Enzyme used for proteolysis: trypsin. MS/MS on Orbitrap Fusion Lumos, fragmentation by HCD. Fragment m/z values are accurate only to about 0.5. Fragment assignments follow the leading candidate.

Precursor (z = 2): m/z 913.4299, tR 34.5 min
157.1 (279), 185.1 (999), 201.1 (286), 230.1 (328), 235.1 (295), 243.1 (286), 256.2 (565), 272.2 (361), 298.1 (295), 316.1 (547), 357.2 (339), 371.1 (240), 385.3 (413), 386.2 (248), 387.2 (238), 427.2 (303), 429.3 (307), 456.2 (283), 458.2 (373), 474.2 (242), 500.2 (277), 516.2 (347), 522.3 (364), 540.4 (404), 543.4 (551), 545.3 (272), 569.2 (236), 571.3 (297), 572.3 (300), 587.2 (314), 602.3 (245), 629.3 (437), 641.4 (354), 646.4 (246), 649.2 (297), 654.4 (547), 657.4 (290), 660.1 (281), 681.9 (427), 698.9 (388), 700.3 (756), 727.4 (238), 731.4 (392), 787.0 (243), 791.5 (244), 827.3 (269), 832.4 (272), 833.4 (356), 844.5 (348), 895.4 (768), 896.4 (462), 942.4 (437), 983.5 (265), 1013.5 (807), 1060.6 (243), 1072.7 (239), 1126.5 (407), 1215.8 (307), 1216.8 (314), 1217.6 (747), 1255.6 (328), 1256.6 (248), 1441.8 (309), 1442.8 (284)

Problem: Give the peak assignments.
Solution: 157.1 (a2+), 185.1 (b2+), 256.2 (b3+), 385.3 (b4+), 540.4 (y4+), 571.3 (b5+), 641.4 (y5+), 700.3 (b6+), 827.3 (y7+), 942.4 (y8+), 1013.5 (y9+), 1126.5 (y10+), 1255.6 (y11+), 1256.6 (y11+ M+1), 1441.8 (y12+), 1442.8 (y12+ M+1)

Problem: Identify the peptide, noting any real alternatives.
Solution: IAAEWEIADADTKETY
Reliability: 99%